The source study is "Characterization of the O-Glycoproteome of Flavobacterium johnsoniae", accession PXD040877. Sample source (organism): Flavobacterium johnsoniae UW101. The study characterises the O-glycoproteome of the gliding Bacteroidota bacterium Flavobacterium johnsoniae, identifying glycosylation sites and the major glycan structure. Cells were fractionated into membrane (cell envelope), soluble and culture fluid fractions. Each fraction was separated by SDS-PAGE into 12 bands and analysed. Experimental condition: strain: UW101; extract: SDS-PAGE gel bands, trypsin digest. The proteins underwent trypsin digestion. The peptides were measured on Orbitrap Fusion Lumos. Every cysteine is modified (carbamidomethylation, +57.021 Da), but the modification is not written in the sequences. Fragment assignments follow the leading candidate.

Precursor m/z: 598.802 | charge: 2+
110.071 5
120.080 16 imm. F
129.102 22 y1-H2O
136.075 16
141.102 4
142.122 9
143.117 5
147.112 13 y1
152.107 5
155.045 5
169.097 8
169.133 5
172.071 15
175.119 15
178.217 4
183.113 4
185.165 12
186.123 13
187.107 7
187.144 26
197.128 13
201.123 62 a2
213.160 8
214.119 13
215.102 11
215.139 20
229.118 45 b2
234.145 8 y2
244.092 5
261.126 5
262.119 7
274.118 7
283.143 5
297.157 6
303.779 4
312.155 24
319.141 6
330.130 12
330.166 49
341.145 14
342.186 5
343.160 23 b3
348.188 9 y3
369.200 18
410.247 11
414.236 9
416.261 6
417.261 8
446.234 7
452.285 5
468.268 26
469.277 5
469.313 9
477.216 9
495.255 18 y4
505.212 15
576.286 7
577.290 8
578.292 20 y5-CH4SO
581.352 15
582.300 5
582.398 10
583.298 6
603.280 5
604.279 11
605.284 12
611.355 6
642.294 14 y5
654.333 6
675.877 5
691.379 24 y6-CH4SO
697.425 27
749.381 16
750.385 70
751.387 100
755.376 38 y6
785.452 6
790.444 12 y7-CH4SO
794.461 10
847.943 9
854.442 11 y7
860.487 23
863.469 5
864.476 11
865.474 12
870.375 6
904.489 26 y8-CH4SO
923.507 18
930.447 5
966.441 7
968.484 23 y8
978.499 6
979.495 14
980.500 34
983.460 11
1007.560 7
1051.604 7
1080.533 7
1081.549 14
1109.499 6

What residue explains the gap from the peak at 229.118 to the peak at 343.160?
For a gap of 114.042, the match is asparagine (N), with residue mass 114.043.

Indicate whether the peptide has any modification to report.
Yes (oxidation on M6).

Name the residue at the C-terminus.
K, lysine.

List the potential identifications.
- VENVLM(+15.99)FNSK - 99%